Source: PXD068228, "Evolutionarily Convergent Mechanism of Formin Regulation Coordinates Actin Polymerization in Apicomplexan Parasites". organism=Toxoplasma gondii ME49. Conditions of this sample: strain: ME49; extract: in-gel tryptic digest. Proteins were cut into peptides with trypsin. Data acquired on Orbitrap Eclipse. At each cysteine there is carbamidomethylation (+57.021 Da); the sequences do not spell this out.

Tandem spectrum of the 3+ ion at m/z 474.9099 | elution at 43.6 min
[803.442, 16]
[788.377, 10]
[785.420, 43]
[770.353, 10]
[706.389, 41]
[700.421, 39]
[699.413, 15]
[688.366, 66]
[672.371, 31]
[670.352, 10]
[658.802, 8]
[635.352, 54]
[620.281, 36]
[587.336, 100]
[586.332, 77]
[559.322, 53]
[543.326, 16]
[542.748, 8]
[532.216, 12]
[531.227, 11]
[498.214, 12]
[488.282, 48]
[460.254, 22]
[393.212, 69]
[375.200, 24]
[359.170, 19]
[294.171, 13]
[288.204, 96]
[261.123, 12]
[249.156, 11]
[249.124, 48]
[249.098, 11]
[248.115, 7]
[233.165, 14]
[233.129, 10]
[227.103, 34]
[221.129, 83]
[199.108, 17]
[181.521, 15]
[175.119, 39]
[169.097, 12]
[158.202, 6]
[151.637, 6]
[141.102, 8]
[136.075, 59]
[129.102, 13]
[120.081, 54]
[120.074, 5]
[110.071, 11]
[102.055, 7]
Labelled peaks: 175.119: y1 +R | 375.200: y3 +AE | 488.282: y4 +L | 635.352: y5 +F | 706.389: y6 +A | 803.442: y7 +P | 620.281: b6 | 359.170: b7++ +P | 788.377: b8 +A | 248.115: b2-H2O | 249.098: b2-NH3 | 531.227: b5-H2O | 532.216: b5-NH3 | 770.353: b8-H2O | 141.102: AP-CO internal | 169.097: AP internal | 199.108: PE-CO internal | 227.103: PE internal | 102.055: imm E | 110.071: imm H | 120.081: imm F
Top hit: QHGPEAPAFLAER
Confidence in the match: very strong
Other contenders: n/a
Mods: none
Precursor mass error: +1.9 ppm
Share of listed intensity explained: 33%
Backbone bonds with an ion: 6 of 12
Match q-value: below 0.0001
Taxon: Toxoplasma gondii